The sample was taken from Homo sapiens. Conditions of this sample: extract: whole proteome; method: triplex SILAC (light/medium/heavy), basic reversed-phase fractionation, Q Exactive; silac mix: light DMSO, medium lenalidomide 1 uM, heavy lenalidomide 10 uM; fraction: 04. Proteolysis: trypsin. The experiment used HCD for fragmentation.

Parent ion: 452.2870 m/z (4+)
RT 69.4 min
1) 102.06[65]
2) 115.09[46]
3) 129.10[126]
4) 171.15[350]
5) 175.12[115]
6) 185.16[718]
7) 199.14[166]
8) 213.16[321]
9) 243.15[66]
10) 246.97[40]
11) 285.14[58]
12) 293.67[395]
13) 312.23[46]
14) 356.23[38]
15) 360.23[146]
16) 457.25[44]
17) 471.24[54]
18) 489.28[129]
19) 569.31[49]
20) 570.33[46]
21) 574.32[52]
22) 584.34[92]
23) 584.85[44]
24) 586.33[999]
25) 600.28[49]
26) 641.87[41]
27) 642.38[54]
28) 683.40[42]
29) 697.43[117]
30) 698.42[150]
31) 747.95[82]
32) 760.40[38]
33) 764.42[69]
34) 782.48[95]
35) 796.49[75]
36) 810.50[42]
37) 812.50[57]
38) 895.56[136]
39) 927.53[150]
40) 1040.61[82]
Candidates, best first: {"LVVVLNKIDLLPEGKR": "99%"}
Molecular formula: C83H148N22O22
Calculated monoisotopic mass: 1805.1139 Da
Precursor error: +2.8 ppm
Intensity explained: 78%
Bond coverage: 12 of 15
Protein match: Selenocysteine-specific elongation factor (EEFSEC, P57772)
Observed mass: 1805.119 Da
Residues the ladder does not order: L1-V2, G14-K15
Peak assignments:
102.06 E immonium
171.15 int VV-28
175.12 y1
185.16 a2
199.14 int VV
213.16 b2
243.15 int NK
293.67 y5^2
312.23 b3
356.23 int LNK
360.23 y3
489.28 y4
569.31 y5-17
584.85 y10^2
586.33 y5
641.87 y11^2
642.38 y11^2 13C
698.42 y12^2
747.95 y13^2
812.50 y7
927.53 y8
1040.61 y9